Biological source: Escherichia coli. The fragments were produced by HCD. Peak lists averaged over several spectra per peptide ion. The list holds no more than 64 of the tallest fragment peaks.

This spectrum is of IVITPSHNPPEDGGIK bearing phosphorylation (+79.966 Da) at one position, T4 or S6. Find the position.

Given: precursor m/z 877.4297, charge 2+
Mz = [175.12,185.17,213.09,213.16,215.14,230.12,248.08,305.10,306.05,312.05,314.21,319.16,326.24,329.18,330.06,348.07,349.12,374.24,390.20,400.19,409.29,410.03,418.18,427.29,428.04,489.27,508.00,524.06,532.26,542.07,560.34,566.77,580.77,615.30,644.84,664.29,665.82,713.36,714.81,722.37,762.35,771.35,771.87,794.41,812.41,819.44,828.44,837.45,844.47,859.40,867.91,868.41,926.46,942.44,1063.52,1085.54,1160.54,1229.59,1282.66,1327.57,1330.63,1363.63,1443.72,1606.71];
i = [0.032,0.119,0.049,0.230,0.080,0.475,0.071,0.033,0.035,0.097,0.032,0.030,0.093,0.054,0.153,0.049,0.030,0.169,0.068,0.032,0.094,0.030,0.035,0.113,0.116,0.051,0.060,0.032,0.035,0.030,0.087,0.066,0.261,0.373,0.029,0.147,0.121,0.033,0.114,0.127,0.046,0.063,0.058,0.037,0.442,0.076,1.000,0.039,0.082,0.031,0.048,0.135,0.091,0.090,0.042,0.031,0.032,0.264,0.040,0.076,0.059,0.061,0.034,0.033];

The ion evidence from b4 at 427.29, y12^2 at 664.29 and y12 at 1327.57 matches a modified S6 and not a modification on T4. The site of modification is S6; the peptide is IVITPS(ph)HNPPEDGGIK.

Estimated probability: 99%
Peak annotations:
a2 185.17
b2 213.16
internal IT 215.14
internal VIT 314.21
b3 326.24
y4 374.24
b4 427.29
y5 489.27
y10^2 532.26
y11-H3PO4^2 566.77
y12-H3PO4^2 615.30
y12^2 664.29
y13-H3PO4^2 665.82
y13^2 714.81
y14-H3PO4^2 722.37
y14-H2O^2 762.35
y14^2 771.35
y8-H2O 794.41
y8 812.41
precursor-H3PO4^2 828.44
b8-H3PO4 844.47
y9 926.46
b8 942.44
y10 1063.52
y12-H3PO4 1229.59
y12 1327.57
y13-H3PO4 1330.63
y14-H3PO4 1443.72